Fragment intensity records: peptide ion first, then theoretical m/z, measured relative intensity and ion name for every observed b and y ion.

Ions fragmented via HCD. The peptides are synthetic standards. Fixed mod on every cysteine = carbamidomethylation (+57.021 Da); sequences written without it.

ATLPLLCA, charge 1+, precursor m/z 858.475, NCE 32
250.086 : 360 y2
363.170 : 360 y3
383.229 : 210 b4
496.313 : 180 b5
573.307 : 1000 y5
609.397 : 80 b6
686.391 : 100 y6

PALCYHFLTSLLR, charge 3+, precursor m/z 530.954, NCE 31
169.097 : 420 b2
175.119 : 190 y1
282.181 : 70 b3
288.203 : 50 y2
371.671 : 630 b6(2+)
401.287 : 50 y3
442.212 : 80 b4
445.205 : 270 b7(2+)
488.319 : 250 y4
493.793 : 350 y8(2+)
501.747 : 50 b8(2+)
552.271 : 20 b9(2+)
575.324 : 150 y9(2+)
589.367 : 890 y5
595.787 : 20 b10(2+)
605.275 : 100 b5
655.340 : 480 y10(2+)
702.451 : 920 y6
711.882 : 790 y11(2+)
742.334 : 330 b6
747.400 : 1000 y12(2+)
849.519 : 870 y7
889.403 : 40 b7
986.578 : 300 y8
1149.641 : 160 y9
1309.672 : 40 y10

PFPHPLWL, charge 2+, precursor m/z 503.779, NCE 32
132.102 : 810 y1
240.124 : 30 b4(2+)
245.128 : 510 b2
288.650 : 110 b5(2+)
318.181 : 1000 y2
342.181 : 100 b3
345.192 : 240 b6(2+)
431.265 : 40 y3
438.232 : 90 b7(2+)
479.240 : 1000 b4
528.318 : 930 y4
576.293 : 230 b5
665.377 : 140 y5
689.377 : 860 b6
762.430 : 770 y6
875.456 : 250 b7
909.498 : 140 y7

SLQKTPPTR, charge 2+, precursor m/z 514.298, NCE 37
175.119 : 110 y1
201.123 : 200 b2
235.640 : 60 y4(2+)
329.182 : 80 b3
350.211 : 30 y6(2+)
373.219 : 90 y3
414.240 : 20 y7(2+)
457.277 : 20 b4
470.272 : 1000 y4
558.325 : 80 b5
571.320 : 620 y5
655.377 : 40 b6
699.415 : 540 y6
827.473 : 290 y7

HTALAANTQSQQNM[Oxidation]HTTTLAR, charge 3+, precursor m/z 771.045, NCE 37
175.119 : 380 y1
239.114 : 1000 b2
246.156 : 190 y2
310.151 : 270 b3
359.240 : 160 y3
390.704 : 100 b8(2+)
400.225 : 80 y7(2+)
423.235 : 220 b4
460.288 : 240 y4
494.272 : 200 b5
561.336 : 470 y5
565.309 : 220 b6
662.383 : 670 y6
679.352 : 120 b7
702.338 : 70 y12(2+)
780.400 : 50 b8
799.442 : 460 y7
908.458 : 60 b9
946.477 : 60 y8
1060.520 : 110 y9
1123.549 : 50 b11
1188.579 : 110 y10
1403.670 : 100 y12

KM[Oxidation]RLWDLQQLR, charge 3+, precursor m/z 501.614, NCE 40
175.119 : 1000 y1
288.203 : 261 y2
416.262 : 304 y3
423.718 : 43 b6(2+)
544.320 : 261 y4
545.323 : 87 b4
614.352 : 43 y9(2+)
657.404 : 217 y5
772.431 : 87 y6

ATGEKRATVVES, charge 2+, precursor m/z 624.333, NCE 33
106.050 : 130 y1
173.092 : 370 b2
230.114 : 40 b3
235.092 : 210 y2
334.161 : 140 y3
359.156 : 100 b4
408.222 : 160 b8(2+)
457.756 : 660 b9(2+)
507.291 : 770 b10(2+)
538.291 : 150 y10(2+)
571.812 : 1000 b11(2+)
588.815 : 260 y11(2+)
643.352 : 60 b6
714.389 : 50 b7
761.415 : 80 y7
815.437 : 130 b8
889.510 : 160 y8
914.505 : 680 b9
1013.574 : 590 b10
1075.574 : 270 y10
1142.616 : 70 b11

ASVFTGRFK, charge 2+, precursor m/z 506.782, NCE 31
147.113 : 410 y1
159.076 : 170 b2
258.145 : 120 b3
294.181 : 30 y2
304.679 : 20 y5(2+)
378.214 : 290 y6(2+)
405.213 : 30 b4
427.748 : 300 y7(2+)
471.264 : 240 y8(2+)
506.261 : 240 b5
507.304 : 830 y4
608.352 : 690 y5
719.383 : 30 b7
755.420 : 1000 y6
854.488 : 160 y7
866.452 : 40 b8
941.520 : 30 y8

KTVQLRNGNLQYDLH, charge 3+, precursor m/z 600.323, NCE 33
156.077 : 1000 y1
230.150 : 30 b2
269.161 : 330 y2
329.218 : 10 b3
384.188 : 60 y3
506.288 : 30 b9(2+)
547.251 : 80 y4
562.830 : 50 b10(2+)
615.305 : 20 y10(2+)
626.860 : 60 b11(2+)
671.847 : 40 y11(2+)
675.310 : 20 y5
708.391 : 20 b12(2+)
735.876 : 70 y12(2+)
765.905 : 220 b13(2+)
785.410 : 200 y13(2+)
788.394 : 20 y6
822.447 : 40 b14(2+)
835.934 : 240 y14(2+)
959.458 : 10 y8
1124.653 : 40 b10
1415.775 : 20 b12